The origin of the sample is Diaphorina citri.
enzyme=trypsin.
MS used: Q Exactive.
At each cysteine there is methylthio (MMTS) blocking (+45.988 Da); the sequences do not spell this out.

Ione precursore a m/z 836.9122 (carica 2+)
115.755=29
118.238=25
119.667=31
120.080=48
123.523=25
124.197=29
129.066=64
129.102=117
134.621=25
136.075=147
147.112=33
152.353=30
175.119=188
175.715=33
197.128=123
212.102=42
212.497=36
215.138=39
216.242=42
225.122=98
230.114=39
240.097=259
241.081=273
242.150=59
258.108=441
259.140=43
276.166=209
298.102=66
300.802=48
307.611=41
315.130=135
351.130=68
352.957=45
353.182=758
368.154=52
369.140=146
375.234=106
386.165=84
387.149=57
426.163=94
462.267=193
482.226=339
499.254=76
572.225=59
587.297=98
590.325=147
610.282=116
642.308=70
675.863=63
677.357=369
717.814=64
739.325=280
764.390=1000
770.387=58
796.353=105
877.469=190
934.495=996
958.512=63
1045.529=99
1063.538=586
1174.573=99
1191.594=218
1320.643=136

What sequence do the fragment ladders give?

The precursor, m/z 836.9122 with charge state 2+, has neutral mass 1671.810 Da.

y-ion series, C-terminus onward, starting at 19.018 (water plus a proton):
y1 175.119: +156.101 = R
y2 276.166: +101.047 = T
y3 375.234: +99.068 = V
y4 462.267: +87.033 = S
y5 590.325: +128.058 = Q
y6 677.357: +87.032 = S
y7 764.390: +87.033 = S
y8 877.469: +113.079 = L/I
y9 934.495: +57.026 = G
y10 1063.538: +129.043 = E
y11 1191.594: +128.056 = Q
y12 1320.643: +129.049 = E
Remainder from the last y ion to MH+: 352.17 = a stretch of undetermined residues

With a proton (1.007) as the starting point, the b ladder from the N-terminus reads:
b ion 225.122: +224.115 = a stretch of undetermined residues
b ion 353.182: +128.060 = Q
b ion 482.226: +129.044 = E
b ion 610.282: +128.056 = Q
b ion 739.325: +129.043 = E
b ion 796.353: +57.028 = G

The steps fix [gap 224.115]QEQEGLSSQSVTR, where a mass stands for residues that they leave open. I and L are not distinguished.

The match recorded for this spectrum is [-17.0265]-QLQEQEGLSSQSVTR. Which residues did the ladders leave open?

[-17.0265]-QL accounts for the 224.115 gap (calc. 224.116).
The peptide's calculated mass is 1671.806 Da.

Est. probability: 99%
Peak identities: 764.39 -> y7+, 934.50 -> y9+, 353.18 -> b3+, 1063.54 -> y10+, 258.11 -> internal QE, 677.36 -> y6+, 482.23 -> b4+, 739.33 -> b6+, 240.10 -> internal QE-H2O, 1191.59 -> y11+, 276.17 -> y2+, 462.27 -> y4+, 877.47 -> y8+, 175.12 -> y1+, 590.33 -> y5+, 369.14 -> internal EQE-H2O, 1320.64 -> y12+, 315.13 -> internal QEG, 197.13 -> a2+, 610.28 -> b5+, 375.23 -> y3+, 796.35 -> b7+, 1174.57 -> y11-NH3+, 1045.53 -> y10-H2O+, 225.12 -> b2+, 587.30 -> y11-H2O++, 386.17 -> internal QEQ, 499.25 -> internal LQEQ, 242.15 -> internal LQ, 387.15 -> internal EQE, 368.15 -> internal QEQ-H2O, 259.14 -> y2-NH3+, 230.11 -> internal QE-CO